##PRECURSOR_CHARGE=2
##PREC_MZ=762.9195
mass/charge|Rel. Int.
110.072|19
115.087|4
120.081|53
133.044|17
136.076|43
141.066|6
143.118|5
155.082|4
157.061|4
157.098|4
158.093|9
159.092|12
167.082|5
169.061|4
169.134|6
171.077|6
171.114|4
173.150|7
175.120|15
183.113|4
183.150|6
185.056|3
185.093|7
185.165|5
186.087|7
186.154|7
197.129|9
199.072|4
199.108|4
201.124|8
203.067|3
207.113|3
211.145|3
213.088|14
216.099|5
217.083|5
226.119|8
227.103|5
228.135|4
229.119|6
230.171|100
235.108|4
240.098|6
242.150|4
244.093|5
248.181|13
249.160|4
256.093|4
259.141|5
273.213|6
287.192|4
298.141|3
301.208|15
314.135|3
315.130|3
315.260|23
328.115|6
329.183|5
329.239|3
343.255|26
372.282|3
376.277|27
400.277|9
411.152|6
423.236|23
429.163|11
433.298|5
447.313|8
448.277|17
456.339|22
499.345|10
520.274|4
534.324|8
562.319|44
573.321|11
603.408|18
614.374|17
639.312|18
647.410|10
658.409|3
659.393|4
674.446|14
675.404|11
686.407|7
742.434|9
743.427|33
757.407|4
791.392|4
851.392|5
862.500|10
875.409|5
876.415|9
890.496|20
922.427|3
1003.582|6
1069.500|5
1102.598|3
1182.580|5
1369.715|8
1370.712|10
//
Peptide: (tmt)-ILFAPDTN(deam)FTR
Probability: 99%
PTMs: a TMT 6/10/11-plex tag on the N-terminus and deamidation on N8
Organism: Mus musculus
Neutral mass: 1523.824 Da
Assigned peaks: 120.081 is imm. F; 158.093 is y1-NH3; 175.120 is y1; 230.171 is cleaved tag; 259.141 is y2-NH3; 314.135 is int. PDT; 315.260 is a1; 343.255 is b1; 423.236 is y3; 429.163 is int. PDTN(deam); 456.339 is b2; 603.408 is b3; 639.312 is y5; 674.446 is b4; 851.392 is y7; 922.427 is y8; 1069.500 is y9; 1102.598 is b8; 1182.580 is y10

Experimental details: Taxon: Mus musculus. Sample conditions: strain: C57BL/6J; material: pancreatic islets.